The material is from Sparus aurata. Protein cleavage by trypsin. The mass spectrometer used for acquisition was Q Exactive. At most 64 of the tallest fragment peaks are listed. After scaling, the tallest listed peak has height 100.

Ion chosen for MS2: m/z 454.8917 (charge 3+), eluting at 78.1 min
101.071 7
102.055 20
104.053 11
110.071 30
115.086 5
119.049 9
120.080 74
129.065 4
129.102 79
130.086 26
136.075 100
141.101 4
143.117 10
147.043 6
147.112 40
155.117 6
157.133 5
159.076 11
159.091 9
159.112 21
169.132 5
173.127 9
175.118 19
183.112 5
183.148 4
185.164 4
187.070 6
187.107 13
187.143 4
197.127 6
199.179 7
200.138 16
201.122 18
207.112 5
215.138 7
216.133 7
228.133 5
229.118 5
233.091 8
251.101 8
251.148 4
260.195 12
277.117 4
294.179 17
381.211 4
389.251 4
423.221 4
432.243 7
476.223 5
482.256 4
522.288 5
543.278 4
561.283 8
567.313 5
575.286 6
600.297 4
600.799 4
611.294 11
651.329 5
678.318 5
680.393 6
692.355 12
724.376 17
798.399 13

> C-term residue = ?
Residue: lysine (K).

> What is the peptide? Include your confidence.
YDASKFEVEFK [very strong]

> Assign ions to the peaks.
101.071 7 ?
102.055 20 immonium E
104.053 11 ?
110.071 30 ?
115.086 5 ?
119.049 9 ?
120.080 74 immonium F
129.065 4 ?
129.102 79 y1-H2O
130.086 26 y1-NH3
136.075 100 immonium Y
141.101 4 ?
143.117 10 ?
147.043 6 ?
147.112 40 y1
155.117 6 ?
157.133 5 ?
159.076 11 ?
159.091 9 ?
159.112 21 ?
169.132 5 ?
173.127 9 ?
175.118 19 ?
183.112 5 ?
183.148 4 ?
185.164 4 ?
187.070 6 ?
187.107 13 ?
187.143 4 ?
197.127 6 ?
199.179 7 ?
200.138 16 ?
201.122 18 ?
207.112 5 ?
215.138 7 ?
216.133 7 ?
228.133 5 ?
229.118 5 ?
233.091 8 ?
251.101 8 a2
251.148 4 ?
260.195 12 ?
277.117 4 ?
294.179 17 y2
381.211 4 ?
389.251 4 ?
423.221 4 y3
432.243 7 ?
476.223 5 ?
482.256 4 ?
522.288 5 y4
543.278 4 ?
561.283 8 ?
567.313 5 ?
575.286 6 ?
600.297 4 y10++
600.799 4 y10++ iso1
611.294 11 ?
651.329 5 y5
678.318 5 ?
680.393 6 ?
692.355 12 ?
724.376 17 ?
798.399 13 y6